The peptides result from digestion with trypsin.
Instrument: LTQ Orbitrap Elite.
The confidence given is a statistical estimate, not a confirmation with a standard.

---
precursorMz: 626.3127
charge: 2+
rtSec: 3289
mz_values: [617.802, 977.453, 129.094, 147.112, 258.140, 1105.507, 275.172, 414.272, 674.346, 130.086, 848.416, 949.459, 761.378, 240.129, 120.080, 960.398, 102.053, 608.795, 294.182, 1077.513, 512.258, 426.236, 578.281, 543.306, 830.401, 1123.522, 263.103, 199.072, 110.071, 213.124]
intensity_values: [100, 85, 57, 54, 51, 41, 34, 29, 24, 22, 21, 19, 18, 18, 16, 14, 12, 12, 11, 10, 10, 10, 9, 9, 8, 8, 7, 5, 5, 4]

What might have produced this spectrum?
RLSWMSSEQK
ID confidence: 0.99
Alternative assignments: none

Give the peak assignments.
130.086 y(1)-NH3, 147.112 y(1), 275.172 y(2), 543.306 b(4), 578.281 y(5), 617.802 p-NH3++, 674.346 b(5), 761.378 b(6), 830.401 b(7)-H2O, 848.416 b(7), 949.459 a(8), 977.453 b(8), 1077.513 y(9)-H2O, 1105.507 b(9)

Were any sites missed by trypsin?
The chain stayed uncut after R1, which makes 1.

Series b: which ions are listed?
b4, b5, b6, b7, b8 and b9.

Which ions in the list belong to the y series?
y1, y2 and y5.

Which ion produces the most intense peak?
m/z 617.802 is p-NH3++: the whole peptide after loss of ammonia.